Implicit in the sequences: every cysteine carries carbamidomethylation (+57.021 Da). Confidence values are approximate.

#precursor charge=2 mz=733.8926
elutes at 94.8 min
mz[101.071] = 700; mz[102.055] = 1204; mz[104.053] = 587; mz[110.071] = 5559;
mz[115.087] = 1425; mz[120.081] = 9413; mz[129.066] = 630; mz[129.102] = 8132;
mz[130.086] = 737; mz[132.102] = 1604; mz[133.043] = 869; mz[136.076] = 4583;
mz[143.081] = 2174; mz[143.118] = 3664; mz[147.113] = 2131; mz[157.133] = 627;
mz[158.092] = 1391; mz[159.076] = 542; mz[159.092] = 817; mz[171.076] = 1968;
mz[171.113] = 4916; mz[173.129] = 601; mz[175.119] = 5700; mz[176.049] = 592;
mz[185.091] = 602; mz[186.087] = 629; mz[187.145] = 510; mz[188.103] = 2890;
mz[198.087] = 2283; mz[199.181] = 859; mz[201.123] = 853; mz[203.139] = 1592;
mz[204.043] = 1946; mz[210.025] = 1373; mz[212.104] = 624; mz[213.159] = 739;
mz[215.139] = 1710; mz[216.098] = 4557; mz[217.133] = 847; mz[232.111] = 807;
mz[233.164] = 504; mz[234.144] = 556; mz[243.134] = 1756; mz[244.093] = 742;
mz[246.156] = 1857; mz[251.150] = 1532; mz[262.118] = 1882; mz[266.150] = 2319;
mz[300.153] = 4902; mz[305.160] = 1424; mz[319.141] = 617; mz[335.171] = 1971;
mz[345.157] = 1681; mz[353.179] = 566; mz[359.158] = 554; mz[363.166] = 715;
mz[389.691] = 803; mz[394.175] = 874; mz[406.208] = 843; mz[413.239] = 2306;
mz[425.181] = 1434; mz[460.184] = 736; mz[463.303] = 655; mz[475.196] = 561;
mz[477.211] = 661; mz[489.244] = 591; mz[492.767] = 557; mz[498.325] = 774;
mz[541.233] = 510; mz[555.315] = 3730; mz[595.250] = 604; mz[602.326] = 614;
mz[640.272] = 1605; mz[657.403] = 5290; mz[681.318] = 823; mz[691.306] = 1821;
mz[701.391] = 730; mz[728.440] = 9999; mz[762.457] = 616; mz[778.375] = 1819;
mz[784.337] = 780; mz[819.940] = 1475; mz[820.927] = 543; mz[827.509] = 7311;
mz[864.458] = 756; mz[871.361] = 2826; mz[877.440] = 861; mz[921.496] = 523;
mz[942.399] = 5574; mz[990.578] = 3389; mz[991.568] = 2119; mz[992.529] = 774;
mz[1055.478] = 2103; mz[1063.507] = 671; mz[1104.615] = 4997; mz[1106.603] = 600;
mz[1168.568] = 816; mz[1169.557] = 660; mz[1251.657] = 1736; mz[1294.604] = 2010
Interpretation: NTFNYVAGQLIAR (99%)
Modifications: none; Chemical formula: C66H103N19O19; Bonds covered: 8 of 12; Protein's organism: Nematostella vectensis; Residues whose order the peaks leave open: N1-T2, G8-I11
Annotation: 175.12 is y1, 246.16 is y2, 657.40 is y6, 728.44 is y7, 827.51 is y8, 990.58 is y9, 1104.62 is y10, 216.10 is b2, 363.17 is b3, 477.21 is b4, 640.27 is b5, 158.09 is y1-NH3, 198.09 is b2-H2O, 345.16 is b3-H2O, 460.18 is b4-NH3, 188.10 is a2, 335.17 is a3, 425.18 is internal-FNY, 101.07 is Imm-Q, 120.08 is Imm-F, 136.08 is Imm-Y

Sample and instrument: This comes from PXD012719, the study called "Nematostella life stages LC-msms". Derived from Nematostella vectensis. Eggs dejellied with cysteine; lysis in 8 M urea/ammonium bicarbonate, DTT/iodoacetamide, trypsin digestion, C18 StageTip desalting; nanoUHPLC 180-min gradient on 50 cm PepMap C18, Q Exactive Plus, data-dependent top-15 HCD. Protein digestion was performed with trypsin. For these spectra the fragmentation method was HCD.